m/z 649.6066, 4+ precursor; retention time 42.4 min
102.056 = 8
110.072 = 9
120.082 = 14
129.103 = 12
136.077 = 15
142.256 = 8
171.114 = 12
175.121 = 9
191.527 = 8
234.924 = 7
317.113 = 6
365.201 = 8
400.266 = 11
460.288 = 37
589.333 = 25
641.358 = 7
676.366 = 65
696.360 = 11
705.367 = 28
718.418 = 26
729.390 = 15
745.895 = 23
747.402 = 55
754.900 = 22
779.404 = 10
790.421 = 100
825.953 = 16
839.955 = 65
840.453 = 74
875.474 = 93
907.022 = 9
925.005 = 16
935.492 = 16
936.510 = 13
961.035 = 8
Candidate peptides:
  GYGLRPGELLEHSVAVAVASETLAR (fairly high)
Mods: none
Theoretical neutral mass: 2594.3816 Da
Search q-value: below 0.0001
From protein: Histidine kinase (C3Y92_11480, A0A4P6HKW7)
Observed mass: 2594.397 Da
Stretches of unproven order: G1-S13, T22-A24
Peak assignments: 175.121 [y1+], 460.288 [y4+], 589.333 [y5+], 676.366 [y6+], 747.402 [y7+], 705.367 [b13++], 754.900 [b14++], 790.421 [b15++], 839.955 [b16++], 875.474 [b17++], 925.005 [b18++], 729.390 [y7-H2O+], 365.201 [y7-H2O++], 696.360 [b13-H2O++], 745.895 [b14-H2O++], 171.114 [int GL], 102.056 [imm. E], 110.072 [imm. H], 136.077 [imm. Y], 840.453 [b16++ isotope]

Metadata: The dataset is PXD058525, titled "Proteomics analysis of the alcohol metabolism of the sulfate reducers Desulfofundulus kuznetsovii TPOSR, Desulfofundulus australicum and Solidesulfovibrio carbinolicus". The sample: material: cells; genotype: wild type; treatment: electron donor: methanol; dose: 20 mM; medium: sulfate basal medium with cobalt and vitamin B12; time: mid-exponential phase. Peptides were produced with trypsin as the protease. The spectra come from Orbitrap Exploris 480, and fragmentation was by HCD.